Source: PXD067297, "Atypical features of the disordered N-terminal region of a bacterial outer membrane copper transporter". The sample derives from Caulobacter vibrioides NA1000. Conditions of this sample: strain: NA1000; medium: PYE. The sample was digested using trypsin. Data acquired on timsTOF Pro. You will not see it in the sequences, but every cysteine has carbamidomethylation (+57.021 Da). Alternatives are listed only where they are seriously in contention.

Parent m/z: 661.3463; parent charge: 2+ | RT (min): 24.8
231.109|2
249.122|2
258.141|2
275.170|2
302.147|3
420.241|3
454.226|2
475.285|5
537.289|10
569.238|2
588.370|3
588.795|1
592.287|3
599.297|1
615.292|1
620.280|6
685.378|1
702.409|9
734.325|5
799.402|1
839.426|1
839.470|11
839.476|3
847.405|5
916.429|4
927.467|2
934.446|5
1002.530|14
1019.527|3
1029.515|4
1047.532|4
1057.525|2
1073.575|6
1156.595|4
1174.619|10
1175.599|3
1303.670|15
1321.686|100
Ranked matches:
#1 FTAYHNISLQK | 50%
#2 FTAYHNLSLQK | 50%
The I/L forms fit the peaks equally well.
Observed mass: 1320.678 Da
What each peak is, assuming the first: 1321.686 is prec, 1002.530 is y8, 1174.619 is y10, 537.289 is y9²⁺, 702.409 is y6, 620.280 is b5, 1073.575 is y9, 734.325 is b6, 934.446 is b8, 475.285 is y4, 847.405 is b7, 916.429 is b8-H2O, 1047.532 is b9, 1029.515 is b9-H2O, 1156.595 is y10-H2O, 302.147 is b3-H2O, 839.476 is y7, 420.241 is y7²⁺, 1019.527 is a9, 592.287 is a5, 1175.599 is b10, 588.370 is y5, 231.109 is b2-H2O, 258.141 is y2-NH3, 249.122 is b2, 275.170 is y2, 685.378 is y6-NH3